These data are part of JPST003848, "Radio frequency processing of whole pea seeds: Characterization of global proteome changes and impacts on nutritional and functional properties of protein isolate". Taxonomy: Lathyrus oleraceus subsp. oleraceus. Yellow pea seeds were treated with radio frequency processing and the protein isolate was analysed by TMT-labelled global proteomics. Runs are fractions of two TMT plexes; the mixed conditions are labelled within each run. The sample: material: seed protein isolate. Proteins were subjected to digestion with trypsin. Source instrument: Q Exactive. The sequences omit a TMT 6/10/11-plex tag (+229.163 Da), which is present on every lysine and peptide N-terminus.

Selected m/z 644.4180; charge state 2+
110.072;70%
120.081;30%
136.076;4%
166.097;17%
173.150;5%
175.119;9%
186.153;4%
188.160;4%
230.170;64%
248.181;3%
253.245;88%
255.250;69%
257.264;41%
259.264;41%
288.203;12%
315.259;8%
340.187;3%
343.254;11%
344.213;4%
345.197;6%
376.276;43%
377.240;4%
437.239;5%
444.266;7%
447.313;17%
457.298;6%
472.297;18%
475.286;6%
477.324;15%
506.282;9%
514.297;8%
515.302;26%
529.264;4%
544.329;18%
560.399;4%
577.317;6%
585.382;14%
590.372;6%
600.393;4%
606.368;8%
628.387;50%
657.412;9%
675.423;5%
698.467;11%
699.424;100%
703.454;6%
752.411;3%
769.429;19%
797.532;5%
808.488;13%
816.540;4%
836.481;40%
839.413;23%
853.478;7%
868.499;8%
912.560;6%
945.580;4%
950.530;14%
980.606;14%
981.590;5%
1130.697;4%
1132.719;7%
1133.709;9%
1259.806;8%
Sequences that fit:
1. LELLVDK [0.20]
2. IEILVDK [0.20]
3. LELIVDK [0.20]
4. IELLVDK [0.20]
Measured neutral mass: 1286.821 Da
Explained peaks for the first candidate:
230.17,cleaved tag
315.26,a1
343.25,b1
376.28,y1
472.30,b2
585.38,b3
590.37,y3
698.47,b4
703.45,y4
797.53,b5
816.54,y5
912.56,b6
945.58,y6
Likely interfering peptide: DVALAHILVYETK [z=3] - b2 444.27, y2 477.32, b3 515.30, y3 606.37, b4 628.39, b5 699.42, y4 769.43, b6 836.48, y5 868.50